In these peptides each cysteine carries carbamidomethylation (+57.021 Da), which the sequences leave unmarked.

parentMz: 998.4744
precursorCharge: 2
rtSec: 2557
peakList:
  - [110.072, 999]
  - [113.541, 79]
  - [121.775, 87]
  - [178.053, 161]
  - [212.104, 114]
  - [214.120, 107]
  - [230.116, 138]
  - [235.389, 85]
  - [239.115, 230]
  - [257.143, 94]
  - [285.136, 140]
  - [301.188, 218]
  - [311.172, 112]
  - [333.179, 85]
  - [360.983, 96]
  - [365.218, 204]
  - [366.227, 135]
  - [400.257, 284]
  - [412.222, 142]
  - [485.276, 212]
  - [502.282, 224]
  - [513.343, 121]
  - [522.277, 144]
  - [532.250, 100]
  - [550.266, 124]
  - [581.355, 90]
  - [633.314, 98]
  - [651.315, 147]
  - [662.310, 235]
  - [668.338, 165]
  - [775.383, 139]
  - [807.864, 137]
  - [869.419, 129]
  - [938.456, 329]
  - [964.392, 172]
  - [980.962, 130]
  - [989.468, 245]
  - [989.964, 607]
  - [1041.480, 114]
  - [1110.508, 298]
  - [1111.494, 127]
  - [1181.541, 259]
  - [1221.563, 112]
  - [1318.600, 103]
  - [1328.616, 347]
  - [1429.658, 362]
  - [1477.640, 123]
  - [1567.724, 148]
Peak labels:
ion	m/z
y3 +FAK	365.22
y4 +H	502.28
y5 +C	662.31
y6 +L	775.38
y7 +Y	938.46
y9 +GD	1110.51
y10 +A	1181.54
y11 +F	1328.62
y12 +T	1429.66
b2 +QT	230.12
b6	668.34
b11	1221.56
b2-H2O	212.10
b3-H2O	311.17
b4-H2O	412.22
b5-NH3	550.27
b6-NH3	651.32
b8-NH3	869.42
b10-NH3	1041.48
b13-NH3	1477.64
b14-NH3++	807.86
a3	301.19
parent-H2O++	989.47
parent-NH3++	989.96
int TH	239.12
int HF	285.14
imm H	110.07
Candidate: QTVTHTFAGDYLCHFAK
Certainty: 99%
Chemical formula: C90H130N24O26S | Calculated mass: 1994.9309 Da | Precursor mass error: +1.7 ppm | Share of listed intensity explained: 71% | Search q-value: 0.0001 | Observed mass: 1994.934 Da

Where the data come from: Protease for the digest: trypsin. Note that the data were acquired on Q Exactive with HCD fragmentation.